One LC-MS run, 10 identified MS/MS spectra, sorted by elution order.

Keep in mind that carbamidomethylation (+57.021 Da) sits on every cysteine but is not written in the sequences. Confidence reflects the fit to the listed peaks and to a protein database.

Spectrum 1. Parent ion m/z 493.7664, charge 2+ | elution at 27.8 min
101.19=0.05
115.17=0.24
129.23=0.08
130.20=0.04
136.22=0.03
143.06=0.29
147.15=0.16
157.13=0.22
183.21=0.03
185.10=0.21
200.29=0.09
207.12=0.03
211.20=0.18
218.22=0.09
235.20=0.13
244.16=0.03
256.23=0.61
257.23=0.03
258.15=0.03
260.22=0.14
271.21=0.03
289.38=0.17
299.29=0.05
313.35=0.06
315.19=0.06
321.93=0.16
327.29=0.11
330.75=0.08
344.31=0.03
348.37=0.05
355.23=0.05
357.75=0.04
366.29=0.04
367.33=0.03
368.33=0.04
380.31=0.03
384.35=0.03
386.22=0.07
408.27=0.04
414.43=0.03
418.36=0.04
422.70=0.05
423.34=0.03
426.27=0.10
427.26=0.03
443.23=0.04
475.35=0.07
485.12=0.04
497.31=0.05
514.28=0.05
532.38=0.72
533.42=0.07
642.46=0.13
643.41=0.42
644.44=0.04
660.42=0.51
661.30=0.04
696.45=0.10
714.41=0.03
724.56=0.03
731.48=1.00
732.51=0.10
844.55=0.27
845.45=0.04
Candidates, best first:
* AALAQGGEAAK	99%
Chemical formula: C41H71N13O15
Theoretical neutral mass: 985.5193 Da
Share of listed intensity explained: 73%
Precursor neutral mass: 985.518 Da
Marked peaks: 115.17 is a2, 129.23 is y1-18, 143.06 is b2, 147.15 is y1, 200.29 is y2-18, 218.22 is y2, 256.23 is b3, 271.21 is y3-18, 289.38 is y3, 299.29 is a4, 321.93 is y7-18^2+, 327.29 is b4, 330.75 is y7^2+, 366.29 is y8^2+, 418.36 is y4, 475.35 is y5, 514.28 is y6-18, 532.38 is y6, 533.42 is y6 M+1, 642.46 is y7-18, 643.41 is y7-17, 644.44 is y7-17 M+1, 660.42 is y7, 661.30 is y7 M+1, 714.41 is y8-17, 731.48 is y8, 732.51 is y8 M+1, 844.55 is y9, 845.45 is y9 M+1

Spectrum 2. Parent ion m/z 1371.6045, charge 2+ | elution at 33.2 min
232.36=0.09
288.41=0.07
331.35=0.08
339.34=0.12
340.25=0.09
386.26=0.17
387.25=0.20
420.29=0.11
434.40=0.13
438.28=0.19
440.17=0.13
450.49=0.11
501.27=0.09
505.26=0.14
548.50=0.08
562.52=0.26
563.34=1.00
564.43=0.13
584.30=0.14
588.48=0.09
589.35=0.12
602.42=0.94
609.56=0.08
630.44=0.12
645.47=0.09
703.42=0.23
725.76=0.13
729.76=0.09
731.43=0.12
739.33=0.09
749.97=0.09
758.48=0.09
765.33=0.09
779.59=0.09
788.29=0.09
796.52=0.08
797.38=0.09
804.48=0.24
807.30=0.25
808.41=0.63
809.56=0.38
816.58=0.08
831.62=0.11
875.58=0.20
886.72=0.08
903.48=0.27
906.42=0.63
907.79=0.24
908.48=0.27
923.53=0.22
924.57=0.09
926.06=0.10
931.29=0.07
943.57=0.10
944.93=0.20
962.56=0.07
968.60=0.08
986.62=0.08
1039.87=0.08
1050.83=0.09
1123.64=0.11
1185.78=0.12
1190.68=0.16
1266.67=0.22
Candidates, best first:
* GDDNKNSGDAPAATEGHTEATTPAGETK	90%
Chemical formula: C109H172N34O49
Theoretical neutral mass: 2741.2012 Da
Share of listed intensity explained: 22%
Precursor neutral mass: 2741.194 Da
Marked peaks: 434.40 is y4, 505.26 is y5, 602.42 is y6, 703.42 is y7, 731.43 is b7, 788.29 is b8, 804.48 is y8, 875.58 is y9, 903.48 is b9, 986.62 is y10-18

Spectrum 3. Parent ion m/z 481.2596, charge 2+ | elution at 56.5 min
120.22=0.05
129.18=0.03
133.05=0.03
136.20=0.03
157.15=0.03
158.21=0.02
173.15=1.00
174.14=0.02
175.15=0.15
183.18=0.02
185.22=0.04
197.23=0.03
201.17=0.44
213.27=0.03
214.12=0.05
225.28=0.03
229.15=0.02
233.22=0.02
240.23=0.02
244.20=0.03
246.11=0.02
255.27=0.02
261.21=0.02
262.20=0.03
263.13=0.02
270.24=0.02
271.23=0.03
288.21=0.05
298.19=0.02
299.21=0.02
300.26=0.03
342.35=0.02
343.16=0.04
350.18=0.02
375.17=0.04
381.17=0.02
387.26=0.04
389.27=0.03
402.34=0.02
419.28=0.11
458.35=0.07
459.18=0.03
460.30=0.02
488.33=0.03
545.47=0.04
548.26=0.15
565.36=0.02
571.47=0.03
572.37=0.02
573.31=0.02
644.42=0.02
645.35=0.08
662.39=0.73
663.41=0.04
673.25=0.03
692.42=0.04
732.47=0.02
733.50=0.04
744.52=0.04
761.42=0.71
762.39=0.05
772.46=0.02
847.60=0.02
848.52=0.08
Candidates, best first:
* SLVNEMLR	99%
Chemical formula: C40H72N12O13S
Theoretical neutral mass: 960.5063 Da
Share of listed intensity explained: 72%
Precursor neutral mass: 960.505 Da
Marked peaks: 157.15 is y1-18, 173.15 is a2, 175.15 is y1, 183.18 is b2-18, 201.17 is b2, 270.24 is y2-18, 271.23 is y2-17, 288.21 is y2, 300.26 is b3, 419.28 is y3, 548.26 is y4, 644.42 is y5-18, 645.35 is y5-17, 662.39 is y5, 663.41 is y5 M+1, 761.42 is y6, 762.39 is y6 M+1

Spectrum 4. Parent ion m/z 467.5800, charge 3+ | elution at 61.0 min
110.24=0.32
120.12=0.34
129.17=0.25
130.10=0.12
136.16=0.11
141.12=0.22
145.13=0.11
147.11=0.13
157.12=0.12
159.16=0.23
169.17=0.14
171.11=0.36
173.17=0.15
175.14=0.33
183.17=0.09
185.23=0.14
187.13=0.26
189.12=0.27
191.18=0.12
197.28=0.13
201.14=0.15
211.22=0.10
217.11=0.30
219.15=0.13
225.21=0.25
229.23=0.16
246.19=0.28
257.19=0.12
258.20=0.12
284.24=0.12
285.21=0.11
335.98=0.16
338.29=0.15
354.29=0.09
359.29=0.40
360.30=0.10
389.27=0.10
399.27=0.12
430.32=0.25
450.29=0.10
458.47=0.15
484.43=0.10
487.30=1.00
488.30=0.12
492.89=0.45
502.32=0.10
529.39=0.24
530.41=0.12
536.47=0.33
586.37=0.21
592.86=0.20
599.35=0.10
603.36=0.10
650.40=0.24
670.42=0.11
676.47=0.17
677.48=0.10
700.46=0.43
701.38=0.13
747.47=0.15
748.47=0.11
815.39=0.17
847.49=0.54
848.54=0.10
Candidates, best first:
* TDLSHFNVGAIAR	99%
Chemical formula: C61H97N19O19
Theoretical neutral mass: 1399.7208 Da
Share of listed intensity explained: 53%
Precursor neutral mass: 1399.718 Da
Marked peaks: 110.24 is immonium H, 120.12 is immonium F, 157.12 is y1-18, 175.14 is y1, 189.12 is a2, 217.11 is b2, 246.19 is y2, 359.29 is y3, 360.30 is y3 M+1, 389.27 is a4, 399.27 is b7-18^2+ or b4-18, 430.32 is y4, 487.30 is y5, 488.30 is y5 M+1, 492.89 is y9^2+, 536.47 is y10^2+, 586.37 is y6, 592.86 is y11^2+, 650.40 is y12^2+, 700.46 is y7, 815.39 is b7, 847.49 is y8, 848.54 is y8 M+1

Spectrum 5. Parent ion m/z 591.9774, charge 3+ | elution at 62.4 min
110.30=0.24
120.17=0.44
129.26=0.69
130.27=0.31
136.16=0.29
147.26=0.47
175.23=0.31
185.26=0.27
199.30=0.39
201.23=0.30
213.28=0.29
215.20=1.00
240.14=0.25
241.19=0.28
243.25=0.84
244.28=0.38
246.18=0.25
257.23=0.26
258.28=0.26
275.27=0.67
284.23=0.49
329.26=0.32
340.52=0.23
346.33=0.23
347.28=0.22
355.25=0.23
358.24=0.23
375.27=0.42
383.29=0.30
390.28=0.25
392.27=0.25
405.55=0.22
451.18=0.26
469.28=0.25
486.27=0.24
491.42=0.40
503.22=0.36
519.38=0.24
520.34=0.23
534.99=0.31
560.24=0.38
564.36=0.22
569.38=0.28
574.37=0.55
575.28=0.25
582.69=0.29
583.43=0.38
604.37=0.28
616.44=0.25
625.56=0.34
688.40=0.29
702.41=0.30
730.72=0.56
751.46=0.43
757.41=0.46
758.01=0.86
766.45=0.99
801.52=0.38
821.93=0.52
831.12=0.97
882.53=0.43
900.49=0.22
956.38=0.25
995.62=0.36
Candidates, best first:
* IEQGDHVIMFLTDKK	99%
Chemical formula: C79H128N20O24S
Theoretical neutral mass: 1772.9131 Da
Share of listed intensity explained: 37%
Precursor neutral mass: 1772.910 Da
Marked peaks: 120.17 is immonium F, 147.26 is y1, 215.20 is a2, 243.25 is b2, 246.18 is y4^2+, 257.23 is y2-18, 258.28 is y2-17, 275.27 is y2, 390.28 is y3, 491.42 is y4, 604.37 is y5, 616.44 is y10^2+, 702.41 is y12^2+, 751.46 is y6, 766.45 is y13^2+, 831.12 is y14^2+, 882.53 is y7, 995.62 is y8

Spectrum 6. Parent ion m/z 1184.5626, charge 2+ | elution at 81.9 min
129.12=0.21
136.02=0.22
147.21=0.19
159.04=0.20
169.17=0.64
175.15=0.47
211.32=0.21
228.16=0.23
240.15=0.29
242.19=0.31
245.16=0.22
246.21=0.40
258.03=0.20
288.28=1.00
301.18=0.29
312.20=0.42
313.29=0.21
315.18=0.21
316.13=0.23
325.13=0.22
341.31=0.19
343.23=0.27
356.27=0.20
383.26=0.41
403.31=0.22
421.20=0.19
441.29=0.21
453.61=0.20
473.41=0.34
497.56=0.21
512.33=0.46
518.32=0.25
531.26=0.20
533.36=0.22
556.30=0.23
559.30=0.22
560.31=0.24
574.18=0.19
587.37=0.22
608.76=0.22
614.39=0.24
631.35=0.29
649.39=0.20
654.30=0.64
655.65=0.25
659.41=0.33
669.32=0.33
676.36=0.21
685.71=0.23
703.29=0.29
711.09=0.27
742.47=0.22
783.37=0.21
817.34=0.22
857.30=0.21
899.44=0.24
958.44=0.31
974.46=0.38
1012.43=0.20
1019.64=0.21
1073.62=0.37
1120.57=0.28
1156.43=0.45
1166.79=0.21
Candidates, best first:
* APVDEFFENVM(+15.99)VNAEEKDIR	99%
Chemical formula: C103H158N26O36S
Theoretical neutral mass: 2367.1053 Da
Share of listed intensity explained: 29%
Precursor neutral mass: 2367.111 Da
Marked peaks: 169.17 is b2, 175.15 is y1, 240.15 is a3, 288.28 is y2, 383.26 is b4, 403.31 is y3, 512.33 is b5, 531.26 is y4, 631.35 is a6, 659.41 is b6, 974.46 is y8, 1073.62 is y9, 1120.57 is a10

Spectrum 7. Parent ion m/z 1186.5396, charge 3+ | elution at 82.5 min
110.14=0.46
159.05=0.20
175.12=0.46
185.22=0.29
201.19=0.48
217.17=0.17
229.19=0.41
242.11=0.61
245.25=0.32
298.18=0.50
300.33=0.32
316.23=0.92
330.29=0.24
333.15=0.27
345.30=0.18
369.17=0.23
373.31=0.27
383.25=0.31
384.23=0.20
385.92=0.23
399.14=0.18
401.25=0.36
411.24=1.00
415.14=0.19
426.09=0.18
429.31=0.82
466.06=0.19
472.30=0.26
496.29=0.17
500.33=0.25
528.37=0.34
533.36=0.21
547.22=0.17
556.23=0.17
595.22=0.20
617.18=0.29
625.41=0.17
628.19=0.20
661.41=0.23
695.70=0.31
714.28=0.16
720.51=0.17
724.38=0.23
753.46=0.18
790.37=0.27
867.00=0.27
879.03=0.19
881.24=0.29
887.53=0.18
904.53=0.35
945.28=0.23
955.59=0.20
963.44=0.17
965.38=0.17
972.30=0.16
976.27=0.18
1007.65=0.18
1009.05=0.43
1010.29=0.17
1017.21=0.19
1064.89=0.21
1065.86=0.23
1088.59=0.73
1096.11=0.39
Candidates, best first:
* VESLVPAHCEEGSIDHFFENGDALNEQMVQR	90%
Chemical formula: C151H229N43O53S2
Theoretical neutral mass: 3556.5987 Da
Share of listed intensity explained: 40%
Precursor neutral mass: 3556.597 Da
Marked peaks: 110.14 is immonium H, 175.12 is y1, 201.19 is a2, 229.19 is b2, 298.18 is b3-18, 316.23 is b3, 411.24 is b4-18, 429.31 is b4, 528.37 is b5, 533.36 is y4, 625.41 is b6, 661.41 is y5, 790.37 is y6, 881.24 is b16^2+, 904.53 is y7, 1088.59 is y9

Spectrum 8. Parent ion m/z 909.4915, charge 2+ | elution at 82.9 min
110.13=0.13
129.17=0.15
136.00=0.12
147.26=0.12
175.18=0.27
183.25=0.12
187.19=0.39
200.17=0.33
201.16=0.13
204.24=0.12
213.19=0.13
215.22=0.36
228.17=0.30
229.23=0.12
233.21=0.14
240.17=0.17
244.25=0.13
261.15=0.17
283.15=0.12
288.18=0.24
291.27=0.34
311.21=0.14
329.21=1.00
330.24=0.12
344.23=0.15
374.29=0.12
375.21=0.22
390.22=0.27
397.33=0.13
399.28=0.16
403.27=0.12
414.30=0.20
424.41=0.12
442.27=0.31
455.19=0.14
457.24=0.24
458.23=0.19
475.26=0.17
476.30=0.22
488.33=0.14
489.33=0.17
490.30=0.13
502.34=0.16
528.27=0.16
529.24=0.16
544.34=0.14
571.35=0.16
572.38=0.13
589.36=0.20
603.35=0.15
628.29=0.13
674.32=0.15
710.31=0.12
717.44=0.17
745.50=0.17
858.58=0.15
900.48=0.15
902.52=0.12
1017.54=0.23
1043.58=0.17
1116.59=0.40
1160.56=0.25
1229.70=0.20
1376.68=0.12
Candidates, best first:
* TLNIFIVDNANNVVSGK	99%
Chemical formula: C80H132N22O26
Theoretical neutral mass: 1816.9683 Da
Share of listed intensity explained: 46%
Precursor neutral mass: 1816.968 Da
Marked peaks: 129.17 is y1-18, 147.26 is y1, 187.19 is a2, 204.24 is y2, 215.22 is b2, 291.27 is y3, 311.21 is b3-18, 329.21 is b3, 390.22 is y4, 414.30 is a4, 442.27 is b4, 489.33 is y5, 571.35 is b5-18, 589.36 is b5, 603.35 is y6, 717.44 is y7, 745.50 is y14^2+, 900.48 is p-18^2+, 902.52 is y9, 1017.54 is y10, 1116.59 is y11, 1229.70 is y12, 1376.68 is y13

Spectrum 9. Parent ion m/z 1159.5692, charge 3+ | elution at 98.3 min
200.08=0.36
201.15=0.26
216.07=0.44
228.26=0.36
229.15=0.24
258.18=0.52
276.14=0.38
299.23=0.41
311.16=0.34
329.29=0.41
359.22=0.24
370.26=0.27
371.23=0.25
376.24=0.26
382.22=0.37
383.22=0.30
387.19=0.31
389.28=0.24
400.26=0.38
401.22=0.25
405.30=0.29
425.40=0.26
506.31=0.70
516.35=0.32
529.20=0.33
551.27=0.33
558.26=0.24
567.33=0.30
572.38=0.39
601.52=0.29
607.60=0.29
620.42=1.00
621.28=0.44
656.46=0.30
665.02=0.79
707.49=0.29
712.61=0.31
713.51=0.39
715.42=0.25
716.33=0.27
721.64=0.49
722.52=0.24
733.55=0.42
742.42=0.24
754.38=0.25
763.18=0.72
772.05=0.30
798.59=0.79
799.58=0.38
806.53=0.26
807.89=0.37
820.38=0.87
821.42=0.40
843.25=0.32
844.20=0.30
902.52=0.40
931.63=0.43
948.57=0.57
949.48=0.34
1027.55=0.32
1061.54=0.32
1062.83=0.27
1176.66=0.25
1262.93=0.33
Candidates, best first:
* VEM(+15.99)FNHQGALANLTAAINTTTSNIQSLNTEEK	99%
Chemical formula: C146H238N42O54S
Theoretical neutral mass: 3475.6889 Da
Share of listed intensity explained: 38%
Precursor neutral mass: 3475.686 Da
Marked peaks: 276.14 is y2, 359.22 is b3-17, 376.24 is b3, 405.30 is y3, 506.31 is y4, 572.38 is b10^2+, 620.42 is y5, 621.28 is y5 M+1, 665.02 is b12^2+, 715.42 is y6-18, 721.64 is b13^2+, 733.55 is y6, 772.05 is b14^2+, 820.38 is y7, 821.42 is y7 M+1, 843.25 is b16^2+, 902.52 is b7, 948.57 is y8, 949.48 is y8 M+1, 1061.54 is y9

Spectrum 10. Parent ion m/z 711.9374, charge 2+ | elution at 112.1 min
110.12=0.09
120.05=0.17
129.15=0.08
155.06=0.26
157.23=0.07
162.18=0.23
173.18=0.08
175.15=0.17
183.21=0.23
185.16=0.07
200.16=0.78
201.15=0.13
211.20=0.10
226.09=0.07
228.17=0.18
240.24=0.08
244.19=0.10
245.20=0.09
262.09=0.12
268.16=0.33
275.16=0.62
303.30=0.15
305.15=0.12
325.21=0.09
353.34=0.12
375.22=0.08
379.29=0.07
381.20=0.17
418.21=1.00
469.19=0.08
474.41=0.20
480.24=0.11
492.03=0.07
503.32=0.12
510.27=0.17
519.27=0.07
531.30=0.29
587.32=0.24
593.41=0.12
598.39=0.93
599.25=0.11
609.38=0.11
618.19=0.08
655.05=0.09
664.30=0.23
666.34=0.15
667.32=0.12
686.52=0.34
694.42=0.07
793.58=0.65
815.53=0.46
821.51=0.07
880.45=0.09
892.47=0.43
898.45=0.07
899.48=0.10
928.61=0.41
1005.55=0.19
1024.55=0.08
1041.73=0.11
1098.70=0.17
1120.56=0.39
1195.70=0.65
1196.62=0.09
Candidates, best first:
* NLPGLLEVLVLSR	99%
Chemical formula: C65H115N17O18
Theoretical neutral mass: 1421.8606 Da
Share of listed intensity explained: 40%
Precursor neutral mass: 1421.860 Da
Marked peaks: 157.23 is y1-18, 175.15 is y1, 200.16 is a2, 211.20 is b2-17, 228.17 is b2, 244.19 is y2-18, 262.09 is y2, 325.21 is b3, 375.22 is y3, 474.41 is y4, 587.32 is y5, 598.39 is y11^2+, 655.05 is y12^2+, 686.52 is y6, 815.53 is y7, 928.61 is y8, 1024.55 is y9-17, 1041.73 is y9, 1098.70 is y10, 1195.70 is y11, 1196.62 is y11 M+1

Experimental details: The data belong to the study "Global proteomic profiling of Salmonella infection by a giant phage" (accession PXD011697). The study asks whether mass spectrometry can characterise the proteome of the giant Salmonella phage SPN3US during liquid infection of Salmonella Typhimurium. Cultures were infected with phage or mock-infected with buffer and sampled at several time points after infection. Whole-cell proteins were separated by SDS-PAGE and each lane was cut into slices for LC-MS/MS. Proteolytic enzyme: trypsin. The peptides were measured on Orbitrap Fusion Lumos. MS2 resolution: low (0.5 m/z tolerance).